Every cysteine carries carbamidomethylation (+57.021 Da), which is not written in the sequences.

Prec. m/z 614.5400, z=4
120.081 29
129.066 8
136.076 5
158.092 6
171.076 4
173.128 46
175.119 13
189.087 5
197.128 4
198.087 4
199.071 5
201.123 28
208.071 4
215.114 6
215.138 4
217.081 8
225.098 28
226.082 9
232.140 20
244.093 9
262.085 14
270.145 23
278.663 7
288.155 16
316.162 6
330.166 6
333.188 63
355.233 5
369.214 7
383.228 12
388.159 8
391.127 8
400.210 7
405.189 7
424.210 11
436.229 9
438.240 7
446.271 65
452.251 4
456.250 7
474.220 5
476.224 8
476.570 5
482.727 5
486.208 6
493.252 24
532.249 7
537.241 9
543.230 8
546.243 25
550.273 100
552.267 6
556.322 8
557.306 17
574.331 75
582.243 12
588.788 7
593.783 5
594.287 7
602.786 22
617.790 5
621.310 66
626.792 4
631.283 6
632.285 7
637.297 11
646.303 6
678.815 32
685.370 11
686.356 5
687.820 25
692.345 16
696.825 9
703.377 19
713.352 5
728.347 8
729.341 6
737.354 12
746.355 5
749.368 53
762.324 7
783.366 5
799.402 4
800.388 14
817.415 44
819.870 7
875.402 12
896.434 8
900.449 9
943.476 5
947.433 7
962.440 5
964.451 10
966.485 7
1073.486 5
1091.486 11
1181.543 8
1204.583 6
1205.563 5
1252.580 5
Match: SHYKDMLSELSTVM[+15.9949]NEQITGR
Est. probability: 90%
Mods: oxidation on M14 | Elemental formula: C102H167N29O37S2 | Error: -8.5 ppm | Intensity explained: 59% | Taxon: Homo sapiens | Order not fixed by the main ion series: S1-H2, K4-D5
Interpreted peaks: 175.12 (y_1+) | 232.14 (y_2+) | 333.19 (y_3+) | 446.27 (y_4+) | 574.33 (y_5+) | 703.38 (y_6+) | 817.42 (y_7+) | 964.45 (y_8+) | 482.73 (y_8++) | 225.10 (b_2+) | 388.16 (b_3+) | 631.28 (b_5+) | 762.32 (b_6+) | 875.40 (b_7+) | 962.44 (b_8+) | 1091.49 (b_9+) | 546.24 (b_9++) | 602.79 (b_10++) | 646.30 (b_11++) | 696.83 (b_12++) | 746.36 (b_13++) | 819.87 (b_14++) | 158.09 (y_1-NH3+) | 215.11 (y_2-NH3+) | 316.16 (y_3-NH3+) | 556.32 (y_5-H2O+) | 557.31 (y_5-NH3+) | 278.66 (y_5-H2O++) | 799.40 (y_7-H2O+) | 800.39 (y_7-NH3+) | 400.21 (y_7-H2O++) | 900.45 (y_8-CH4SO+) | 947.43 (y_8-NH3+) | 474.22 (y_8-NH3++) | 617.79 (y_11-NH3++) | 537.24 (b_9-H2O++) | 593.78 (b_10-H2O++) | 637.30 (b_11-H2O++) | 687.82 (b_12-H2O++) | 737.35 (b_13-H2O++) | 171.08 (internal ST-H2O) | 173.13 (internal LS-CO) | 189.09 (internal ST) | 197.13 (internal IT-H2O) | 199.07 (internal SE-H2O) | 201.12 (internal LS) | 215.14 (internal IT) | 217.08 (internal SE) | 226.08 (internal NE-H2O) | 244.09 (internal NE) | 262.09 (internal M[+15.9949]N) | 270.15 (internal STV-H2O) | 288.16 (internal STV) | 330.17 (internal LSE) | 391.13 (internal M[+15.9949]NE) | 136.08 (imm Y) | 594.29 (b_10-H2O++ 13C)

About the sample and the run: Sample source (organism): Homo sapiens. Proteolysis was carried out with trypsin. The fragmentation method was HCD.